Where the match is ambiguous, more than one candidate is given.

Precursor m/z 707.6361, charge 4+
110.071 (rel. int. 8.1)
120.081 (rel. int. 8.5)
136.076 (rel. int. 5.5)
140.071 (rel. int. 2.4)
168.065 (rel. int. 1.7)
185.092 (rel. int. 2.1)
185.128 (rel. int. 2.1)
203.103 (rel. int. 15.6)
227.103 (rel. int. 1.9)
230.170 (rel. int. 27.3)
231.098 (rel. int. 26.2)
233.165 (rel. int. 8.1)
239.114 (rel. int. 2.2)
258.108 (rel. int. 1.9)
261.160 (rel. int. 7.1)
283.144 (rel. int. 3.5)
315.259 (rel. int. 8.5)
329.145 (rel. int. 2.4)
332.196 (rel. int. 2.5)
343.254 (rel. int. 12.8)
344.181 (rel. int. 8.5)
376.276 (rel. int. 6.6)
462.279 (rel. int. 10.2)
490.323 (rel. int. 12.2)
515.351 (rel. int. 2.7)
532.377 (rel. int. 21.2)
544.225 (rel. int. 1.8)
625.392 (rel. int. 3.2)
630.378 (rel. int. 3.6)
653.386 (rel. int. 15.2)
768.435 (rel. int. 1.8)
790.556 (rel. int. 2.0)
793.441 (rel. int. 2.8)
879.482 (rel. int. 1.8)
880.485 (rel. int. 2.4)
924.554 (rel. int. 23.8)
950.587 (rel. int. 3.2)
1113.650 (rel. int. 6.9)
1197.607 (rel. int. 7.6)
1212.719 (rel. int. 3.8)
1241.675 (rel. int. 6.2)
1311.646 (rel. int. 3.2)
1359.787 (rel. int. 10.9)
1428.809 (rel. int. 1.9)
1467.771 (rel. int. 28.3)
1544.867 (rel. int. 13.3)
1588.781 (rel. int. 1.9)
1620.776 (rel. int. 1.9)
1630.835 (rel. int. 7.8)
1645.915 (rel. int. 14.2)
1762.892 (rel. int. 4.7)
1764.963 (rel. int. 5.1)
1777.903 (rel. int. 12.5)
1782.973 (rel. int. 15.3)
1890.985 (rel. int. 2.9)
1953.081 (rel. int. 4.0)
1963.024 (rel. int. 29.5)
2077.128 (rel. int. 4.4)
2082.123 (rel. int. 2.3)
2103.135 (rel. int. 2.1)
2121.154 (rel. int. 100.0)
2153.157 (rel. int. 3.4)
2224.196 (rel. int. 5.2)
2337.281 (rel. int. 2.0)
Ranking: {"TELFIAAEGIHTGQFVYC[Carbamidomethyl]GK[TMT6plex]K[TMT6plex]": 0.99}
Theoretical neutral mass: 2826.5144 Da
Mass error: +0.3 ppm
Cleavages seen: 16 of 20
Protein match: Large ribosomal subunit protein uL2 (RPL8, P62917)
Protein's organism: Homo sapiens
Precursor neutral mass: 2826.515 Da
Fragment matches: 110.071 [imm H]; 120.081 [imm F]; 136.076 [imm Y]; 203.103 [a2]; 230.170 [tag ion]; 231.098 [b2]; 258.108 [internal AEG]; 329.145 [internal AAEG]; 332.196 [internal FIA]; 344.181 [b3]; 376.276 [y1]; 790.556 [y3]; 950.587 [y4]; 1113.650 [y5]; 1212.719 [y6]; 1359.787 [y7]; 1544.867 [y9]; 1645.915 [y10]; 1764.963 [y11-H2O]; 1782.973 [y11]; 1953.081 [y13]; 2082.123 [y14]; 2153.157 [y15]; 2224.196 [y16]; 2337.281 [y17]

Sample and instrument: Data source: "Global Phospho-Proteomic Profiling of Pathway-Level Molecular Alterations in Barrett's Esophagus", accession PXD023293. The biological source of the sample is Homo sapiens. The sample: material: esophageal biopsy; multiplexed: Barrett's esophagus, paired adjacent normal and non-Barrett's control biopsies. The protease used was trypsin. Instrument of acquisition: Q Exactive HF-X. Fragment peaks have been charge-reduced to 1+ wherever their charge could be determined.